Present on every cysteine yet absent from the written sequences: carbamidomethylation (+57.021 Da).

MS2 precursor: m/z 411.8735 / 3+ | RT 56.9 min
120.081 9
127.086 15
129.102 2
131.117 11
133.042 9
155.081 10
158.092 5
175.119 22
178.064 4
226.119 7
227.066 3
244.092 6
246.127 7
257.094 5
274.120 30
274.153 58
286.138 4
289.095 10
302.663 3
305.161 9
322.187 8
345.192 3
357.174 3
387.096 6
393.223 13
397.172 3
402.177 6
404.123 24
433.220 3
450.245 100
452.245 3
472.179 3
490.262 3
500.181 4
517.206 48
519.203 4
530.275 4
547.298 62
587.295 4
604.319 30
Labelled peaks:
| m/z | ion |
|---|---|
| 175.119 | y1 |
| 322.187 | y2 |
| 393.223 | y3 |
| 450.245 | y4 |
| 547.298 | y5 |
| 274.153 | y5^2 |
| 604.319 | y6 |
| 302.663 | y6^2 |
| 274.120 | b2 |
| 402.177 | b3 |
| 517.206 | b4 |
| 158.092 | y1-NH3 |
| 305.161 | y2-NH3 |
| 433.220 | y4-NH3 |
| 530.275 | y5-NH3 |
| 587.295 | y6-NH3 |
| 500.181 | b4-NH3 |
| 246.127 | a2 |
| 127.086 | internal-GP-CO |
| 155.081 | internal-GP |
| 226.119 | internal-PGA |
| 244.092 | internal-QD |
| 286.138 | internal-DLG |
| 289.095 | internal-CQ |
| 357.174 | internal-QDL |
| 404.123 | internal-CQD |
| 120.081 | imm. F |
| 133.042 | imm. C(cam) |
Sequences that fit:
1. LCQDLGPGAFR	near certain, 99%
Mods: only the fixed ones; Calculated mass: 1232.5972 Da; Error: +1.2 ppm; Share of listed intensity explained: 91%; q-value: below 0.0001; Protein's organism: Homo sapiens; Observed mass: 1232.599 Da; Order not fixed by the main ion series: L1-C2

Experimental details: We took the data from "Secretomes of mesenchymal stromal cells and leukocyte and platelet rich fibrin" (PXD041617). The sample originates from Homo sapiens. Conditioned media (48 h supplement-free culture or L-PRF), 3 kDa ultrafiltration, BCA assay, 10 µg protein trypsin digested; 0.5 µg peptides on Ultimate 3000 nano-LC with Orbitrap Exploris 480, label-free quantitation. Recorded for this sample: material: L-PRF conditioned medium; extract: conditioned medium, 3 kDa ultrafiltration. The protease here was trypsin. Peptides were fragmented with HCD.